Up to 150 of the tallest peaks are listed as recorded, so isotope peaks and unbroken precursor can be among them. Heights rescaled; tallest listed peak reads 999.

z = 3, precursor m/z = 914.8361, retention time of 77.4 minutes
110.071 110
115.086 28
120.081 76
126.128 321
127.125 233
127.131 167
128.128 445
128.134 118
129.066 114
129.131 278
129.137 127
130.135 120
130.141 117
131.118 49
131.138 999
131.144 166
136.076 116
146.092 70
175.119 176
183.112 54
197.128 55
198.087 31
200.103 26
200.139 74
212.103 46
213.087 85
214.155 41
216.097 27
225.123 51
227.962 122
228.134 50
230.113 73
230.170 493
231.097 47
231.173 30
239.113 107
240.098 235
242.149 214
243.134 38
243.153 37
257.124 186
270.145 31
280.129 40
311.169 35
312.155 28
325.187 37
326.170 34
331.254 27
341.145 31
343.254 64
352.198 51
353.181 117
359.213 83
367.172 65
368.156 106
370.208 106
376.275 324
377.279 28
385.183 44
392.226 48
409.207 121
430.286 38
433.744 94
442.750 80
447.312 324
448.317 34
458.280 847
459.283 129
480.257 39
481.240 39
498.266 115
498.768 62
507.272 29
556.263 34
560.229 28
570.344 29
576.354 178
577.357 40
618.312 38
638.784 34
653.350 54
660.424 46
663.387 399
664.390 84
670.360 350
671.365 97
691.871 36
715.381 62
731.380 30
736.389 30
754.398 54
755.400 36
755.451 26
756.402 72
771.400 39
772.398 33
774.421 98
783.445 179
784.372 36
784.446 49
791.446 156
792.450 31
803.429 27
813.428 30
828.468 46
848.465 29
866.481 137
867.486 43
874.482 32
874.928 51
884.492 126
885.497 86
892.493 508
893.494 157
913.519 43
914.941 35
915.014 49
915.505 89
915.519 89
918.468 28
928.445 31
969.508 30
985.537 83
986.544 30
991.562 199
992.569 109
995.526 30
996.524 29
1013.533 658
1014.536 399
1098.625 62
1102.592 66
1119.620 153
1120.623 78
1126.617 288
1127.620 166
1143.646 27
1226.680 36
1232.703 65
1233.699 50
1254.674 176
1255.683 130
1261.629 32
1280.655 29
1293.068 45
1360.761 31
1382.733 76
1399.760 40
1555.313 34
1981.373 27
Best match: [+229.1629]-K[+100.0160]PDLTEIQQQLQVTQSEAK[+229.1629] [0.90]
Calculated monoisotopic mass: 2741.4853 Da; Mass error: +0.4 ppm; Share of listed intensity explained: 78%; Bond coverage: 17 of 18; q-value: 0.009; Protein: LD19715p (TwdlF, Q9VMZ5); Protein positions: 209-227; Organism: Drosophila melanogaster; Measured neutral mass: 2741.486 Da; Stretches of unproven order: P2-D3
Fragment assignments:
ion	m/z
tag reporter	131.138
b1	458.280
b6	1013.533
y6	892.493
tag ion	230.170
tag reporter	128.128
y4	663.387
b6 13C	1014.536
b3	670.360
y1	376.275
y2	447.312
tag reporter	126.128
b7	1126.617
tag reporter	129.131
tag reporter	127.125
internal IQ	242.149
y7	991.562
internal QQ	257.124
b4	783.445
y3	576.354
b8	1254.674
tag reporter	127.131
b7 13C	1127.620
tag reporter	131.144
y6 13C	893.494
y5	791.446
y8	1119.620
b5-H2O	866.481
b8 13C	1255.683
b1 13C	459.283
tag reporter	129.137
b5	884.492
tag reporter	130.135
tag reporter	128.134
tag reporter	130.141
b6-H2O++	498.266
y7 13C	992.569
internal IQQ	370.208
y5-NH3	774.421
b3 13C	671.365
b5-H2O++	433.744
b5 13C	885.497
internal PD	213.087
y4 13C	664.390
a6	985.537
b5++	442.750
y8 13C	1120.623
b9	1382.733
internal QV-CO	200.139
internal TQ	230.113
y8-NH3	1102.592
y9	1232.703
a7	1098.625
b6-H2O++ 13C	498.768
internal EI-H2O	225.123
y9 13C	1233.699
internal QV	228.134
b4 13C	784.446
b4++	392.226
internal TE	231.097
internal TQ-H2O	212.103
internal QQQ	385.183
b5-H2O 13C	867.486
internal IQ-CO	214.155
y3 13C	577.357
a1	430.286
internal EI	243.134
internal IQ 13C	243.153
b9++	691.871
a8	1226.680
internal PDL	326.170
internal PDLTE	556.263
y2 13C	448.317
y6-H2O	874.482
y5 13C	792.450
y10	1360.761
internal QS-H2O	198.087
tag ion 13C	231.173
b6-H2O	995.526
a6 13C	986.544
b6-H2O 13C	996.524
b6++	507.272
y1 13C	377.279
internal QS	216.097
a4	755.451

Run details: The sample under study is from Drosophila melanogaster. Sample details: material: embryos; time: 18-24 h after egg laying; extract: anti-HA immunoprecipitation; mixed conditions: BRWD3-HA IP and Oregon-R control IP, 3 replicates each. The peptides result from digestion with trypsin. Run on Orbitrap Fusion, fragmented with HCD.